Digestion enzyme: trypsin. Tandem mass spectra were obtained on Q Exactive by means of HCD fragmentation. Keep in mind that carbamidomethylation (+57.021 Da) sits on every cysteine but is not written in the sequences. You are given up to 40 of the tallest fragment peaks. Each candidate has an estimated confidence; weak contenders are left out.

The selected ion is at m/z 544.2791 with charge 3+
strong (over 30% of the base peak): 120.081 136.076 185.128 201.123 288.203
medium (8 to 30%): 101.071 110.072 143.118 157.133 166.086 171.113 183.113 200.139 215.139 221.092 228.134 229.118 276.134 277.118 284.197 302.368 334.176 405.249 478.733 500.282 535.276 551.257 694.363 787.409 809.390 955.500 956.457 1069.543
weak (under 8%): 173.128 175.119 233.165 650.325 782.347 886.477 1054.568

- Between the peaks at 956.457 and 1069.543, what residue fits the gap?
  With a residue mass of 113.084, leucine or isoleucine (L/I) matches the gap of 113.086.

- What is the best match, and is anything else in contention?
  - DLYGILFDGHPDLR - confident

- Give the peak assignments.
  110.072: imm(H)
120.081: imm(F)
136.076: imm(Y)
143.118: GI-CO internal
171.113: GI internal
175.119: y1
201.123: a2
221.092: YG internal
229.118: b2
284.197: GIL internal
288.203: y2
334.176: LYG internal
478.733: y8(2+)
500.282: y4
535.276: y9(2+)
694.363: y6
809.390: y7
956.457: y8
1069.543: y9

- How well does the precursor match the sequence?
  Calc. m/z 544.2790, error +0.2 ppm.

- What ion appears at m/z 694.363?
  That's y6 at m/z 694.363, in other words the last 6 residues (GHPDLR), charge 1+.